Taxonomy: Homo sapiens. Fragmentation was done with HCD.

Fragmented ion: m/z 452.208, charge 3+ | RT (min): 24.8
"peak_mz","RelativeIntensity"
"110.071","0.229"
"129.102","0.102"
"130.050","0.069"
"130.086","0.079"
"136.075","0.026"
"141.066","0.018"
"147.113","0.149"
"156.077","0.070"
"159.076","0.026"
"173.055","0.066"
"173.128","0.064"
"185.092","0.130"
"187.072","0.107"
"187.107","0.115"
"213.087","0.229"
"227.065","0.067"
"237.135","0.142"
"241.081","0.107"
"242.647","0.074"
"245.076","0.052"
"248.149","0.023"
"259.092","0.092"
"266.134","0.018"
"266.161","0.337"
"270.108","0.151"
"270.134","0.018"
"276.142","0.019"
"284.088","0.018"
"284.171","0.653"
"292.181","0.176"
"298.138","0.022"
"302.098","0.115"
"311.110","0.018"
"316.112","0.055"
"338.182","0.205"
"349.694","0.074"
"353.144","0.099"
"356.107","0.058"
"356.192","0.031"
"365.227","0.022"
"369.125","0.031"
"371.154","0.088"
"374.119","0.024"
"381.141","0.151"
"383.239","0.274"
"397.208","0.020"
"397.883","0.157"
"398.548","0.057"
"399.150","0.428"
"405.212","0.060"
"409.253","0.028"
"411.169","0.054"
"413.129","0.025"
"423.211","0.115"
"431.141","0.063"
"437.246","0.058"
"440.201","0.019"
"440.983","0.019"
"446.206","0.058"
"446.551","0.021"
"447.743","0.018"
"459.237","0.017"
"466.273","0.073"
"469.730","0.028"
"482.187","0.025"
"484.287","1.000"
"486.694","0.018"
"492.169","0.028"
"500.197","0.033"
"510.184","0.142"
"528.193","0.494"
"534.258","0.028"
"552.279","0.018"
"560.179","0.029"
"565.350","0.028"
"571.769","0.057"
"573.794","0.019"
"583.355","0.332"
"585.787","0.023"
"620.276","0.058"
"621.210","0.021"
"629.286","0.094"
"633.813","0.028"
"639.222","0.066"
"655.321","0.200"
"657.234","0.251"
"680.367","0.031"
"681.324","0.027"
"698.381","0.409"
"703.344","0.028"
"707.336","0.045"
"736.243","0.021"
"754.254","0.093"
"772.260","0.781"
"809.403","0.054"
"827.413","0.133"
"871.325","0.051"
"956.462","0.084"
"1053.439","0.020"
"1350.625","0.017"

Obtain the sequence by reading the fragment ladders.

The precursor sits at m/z 452.208 with charge 3+, so the neutral mass is 1353.602 Da.

y-ion ladder, read starting at the C-terminus, from H2O plus a proton (19.018):
y1 147.113: +128.095 = K
y2 284.171: +137.058 = H
y3 383.239: +99.068 = V
y4 484.287: +101.048 = T
y5 583.355: +99.068 = V
y6 698.381: +115.026 = D
y8 956.462: +258.081 = a gap consistent with E + E
Spacing between the final y ion and MH+: 398.15 = a gap (residues unknown)

b ions read from the N-terminal end; the starting point is a proton (1.007):
b2 213.087: +212.080 = a gap consistent with D + P
b3 270.108: +57.021 = G
b4 399.150: +129.042 = E
b5 528.193: +129.043 = E
b6 657.234: +129.041 = E
b7 772.260: +115.026 = D
b8 871.325: +99.065 = V

The steps fix {212.080}GEEEDVTVHK, where a mass stands for residues that they leave open.

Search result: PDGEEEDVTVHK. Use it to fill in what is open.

PD weighs 212.080, for the gap of 212.080.
Calculated mass 1353.605 Da; observed 1353.602 Da.

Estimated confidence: 99%
Peaks accounted for:
* 147.113 = y1
* 284.171 = y2
* 383.239 = y3
* 484.287 = y4
* 242.647 = y4++
* 583.355 = y5
* 292.181 = y5++
* 698.381 = y6
* 349.694 = y6++
* 956.462 = y8
* 571.769 = y10++
* 629.286 = y11++
* 213.087 = b2
* 270.108 = b3
* 399.150 = b4
* 528.193 = b5
* 657.234 = b6
* 772.260 = b7
* 871.325 = b8
* 129.102 = y1-H2O
* 130.086 = y1-NH3
* 266.161 = y2-H2O
* 365.227 = y3-H2O
* 466.273 = y4-H2O
* 565.350 = y5-H2O
* 680.367 = y6-H2O
* 405.212 = y7-H2O++
* 469.730 = y8-H2O++
* 534.258 = y9-H2O++
* 620.276 = y11-H2O++
* 381.141 = b4-H2O
* 510.184 = b5-H2O
* 639.222 = b6-H2O
* 754.254 = b7-H2O
* 1053.439 = b10-H2O
* 185.092 = a2
* 371.154 = a4
* 500.197 = a5
* 446.206 = precursor-H2O+++
* 159.076 = GE-CO internal
* 173.055 = DG internal
* 187.072 = GE internal
* 227.065 = ED-H2O internal
* 237.135 = VH internal
* 241.081 = EE-H2O internal
* 245.076 = ED internal
* 259.092 = EE internal
* 284.088 = DGE-H2O internal
* 302.098 = DGE internal
* 316.112 = GEE internal
* 338.182 = TVH internal
* 356.107 = EED-H2O internal
* 374.119 = EED internal
* 431.141 = DGEE internal
* 437.246 = VTVH internal
* 110.071 = imm. H